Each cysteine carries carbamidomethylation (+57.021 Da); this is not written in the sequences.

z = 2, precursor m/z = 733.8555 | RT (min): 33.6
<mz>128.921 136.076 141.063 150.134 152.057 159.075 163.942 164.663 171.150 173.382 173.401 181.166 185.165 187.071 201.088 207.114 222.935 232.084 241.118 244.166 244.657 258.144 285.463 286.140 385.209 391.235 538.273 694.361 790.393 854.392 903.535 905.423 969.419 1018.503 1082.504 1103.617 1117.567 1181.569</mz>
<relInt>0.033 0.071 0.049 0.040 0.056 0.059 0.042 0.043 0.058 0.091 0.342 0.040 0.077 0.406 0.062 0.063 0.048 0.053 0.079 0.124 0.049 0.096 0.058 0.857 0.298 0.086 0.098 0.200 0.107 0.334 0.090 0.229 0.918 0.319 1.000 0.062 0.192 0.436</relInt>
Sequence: DAVVIDCGVM[Oxidation]FPK - 0.99
Modifications: oxidation on M10; Elemental formula: C64H103N15O20S2; Monoisotopic mass: 1465.6945 Da; Explained intensity: 79%; Bond coverage: 9 of 12; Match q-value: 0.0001; Organism: Ferrimicrobium acidiphilum; Residues whose order the peaks leave open: D1-A2, G8-V9, P12-K13
Fragment annotation:
mz,ion
159.075,a2
187.071,b2
244.166,y2
258.144,a3
286.140,b3
385.209,b4
391.235,y3
538.273,y4
694.361,y6
790.393,y7-CH4SO
854.392,y7
905.423,y8-CH4SO
969.419,y8
1018.503,y9-CH4SO
1082.504,y9
1117.567,y10-CH4SO
1181.569,y10

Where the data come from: The sample derives from Ferrimicrobium acidiphilum DSM 19497. Conditions of this sample: run type: fraction series; strain: DSM 19497; material: cells; fraction: basic reverse phase fraction 08. Digestion of the proteins employed trypsin. The instrument was Orbitrap Fusion, and the fragmentation method was HCD.